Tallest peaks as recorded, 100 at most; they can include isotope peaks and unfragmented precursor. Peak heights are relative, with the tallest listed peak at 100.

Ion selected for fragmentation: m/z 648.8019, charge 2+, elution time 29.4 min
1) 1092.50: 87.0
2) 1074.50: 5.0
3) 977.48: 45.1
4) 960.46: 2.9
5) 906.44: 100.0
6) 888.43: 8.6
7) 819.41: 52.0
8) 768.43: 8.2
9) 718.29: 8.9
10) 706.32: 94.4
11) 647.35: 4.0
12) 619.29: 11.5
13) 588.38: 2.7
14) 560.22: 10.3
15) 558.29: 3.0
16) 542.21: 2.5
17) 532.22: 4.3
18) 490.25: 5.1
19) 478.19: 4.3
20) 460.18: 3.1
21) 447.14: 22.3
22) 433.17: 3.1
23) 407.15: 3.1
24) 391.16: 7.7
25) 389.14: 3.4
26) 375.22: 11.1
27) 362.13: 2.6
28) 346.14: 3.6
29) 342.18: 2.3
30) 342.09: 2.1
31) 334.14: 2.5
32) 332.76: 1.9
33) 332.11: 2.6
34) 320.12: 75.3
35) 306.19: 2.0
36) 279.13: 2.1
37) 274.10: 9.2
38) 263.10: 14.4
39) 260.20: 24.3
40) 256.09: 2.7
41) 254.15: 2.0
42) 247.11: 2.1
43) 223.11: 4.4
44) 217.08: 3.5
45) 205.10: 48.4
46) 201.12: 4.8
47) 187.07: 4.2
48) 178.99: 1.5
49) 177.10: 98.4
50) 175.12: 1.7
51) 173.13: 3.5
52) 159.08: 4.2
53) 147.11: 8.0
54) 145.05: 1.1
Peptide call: GFDASLSEDDIK
Chance of being right: 99%
Chemical formula: C55H85N13O23
Monoisotopic mass: 1295.5881 Da
Error: +0.9 ppm
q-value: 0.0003
Neutral mass: 1295.589 Da
Order not fixed by the main ion series: G1-F2
What each peak is: y1 at 147.11; int. AS at 159.08; int. SL-CO at 173.13; a2 at 177.10; int. DA at 187.07; int. SL at 201.12; b2 at 205.10; int. SE at 217.08; int. DAS-H2O at 256.09; y2 at 260.20; int. FD at 263.10; int. DAS at 274.10; b3 at 320.12; int. SED at 332.11; int. FDA at 334.14; y3 at 375.22; b4 at 391.16; int. SEDD at 447.14; b5-H2O at 460.18; b5 at 478.19; y4 at 490.25; y5 at 619.29; y6 at 706.32; y7 at 819.41; y8-H2O at 888.43; y8 at 906.44; y9 at 977.48; y10-H2O at 1074.50; y10 at 1092.50

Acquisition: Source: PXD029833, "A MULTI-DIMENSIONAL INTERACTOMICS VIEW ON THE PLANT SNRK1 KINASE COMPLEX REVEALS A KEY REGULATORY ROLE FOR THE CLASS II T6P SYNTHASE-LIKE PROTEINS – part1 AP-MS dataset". Taxon: Arabidopsis thaliana. Proteolysis was carried out with trypsin.